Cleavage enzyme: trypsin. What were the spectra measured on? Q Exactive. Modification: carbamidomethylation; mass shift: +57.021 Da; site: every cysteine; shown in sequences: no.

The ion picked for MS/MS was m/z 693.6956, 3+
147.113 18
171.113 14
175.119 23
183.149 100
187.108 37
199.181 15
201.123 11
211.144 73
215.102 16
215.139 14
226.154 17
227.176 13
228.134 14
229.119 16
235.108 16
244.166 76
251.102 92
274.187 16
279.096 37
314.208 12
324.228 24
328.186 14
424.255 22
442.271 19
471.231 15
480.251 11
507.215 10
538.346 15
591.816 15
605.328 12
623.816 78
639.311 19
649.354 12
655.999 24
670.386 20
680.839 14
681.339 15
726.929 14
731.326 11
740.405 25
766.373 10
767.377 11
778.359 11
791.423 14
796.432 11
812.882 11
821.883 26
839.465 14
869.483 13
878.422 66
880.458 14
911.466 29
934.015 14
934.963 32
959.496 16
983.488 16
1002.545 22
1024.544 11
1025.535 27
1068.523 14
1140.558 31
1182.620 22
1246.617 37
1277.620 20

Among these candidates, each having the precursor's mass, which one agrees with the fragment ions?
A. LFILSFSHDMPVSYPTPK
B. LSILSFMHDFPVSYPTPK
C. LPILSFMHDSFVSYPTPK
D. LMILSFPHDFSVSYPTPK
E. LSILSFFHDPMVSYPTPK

Option C, LPILSFMHDSFVSYPTPK.

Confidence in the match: strong, 90%
Matched peaks: 183.149 (a2), 251.102 (internal SY), 244.166 (y2), 211.144 (b2), 878.422 (y15²⁺), 187.108 (internal VS), 934.963 (y16²⁺), 1140.558 (y10), 1025.535 (y9), 821.883 (y14²⁺), 324.228 (b3), 655.999 (y17³⁺), 424.255 (y4-H2O), 1277.620 (y11), 639.311 (y11²⁺), 442.271 (y4), 147.113 (y1), 226.154 (y2-H2O), 983.488 (y17²⁺), 235.108 (internal SF), 199.181 (internal IL-CO), 328.186 (y3-NH3), 791.423 (y7), 227.176 (internal IL), 314.208 (internal ILS), 605.328 (y5), 201.123 (internal LS), 812.882 (y14-H2O²⁺), 778.359 (y13²⁺)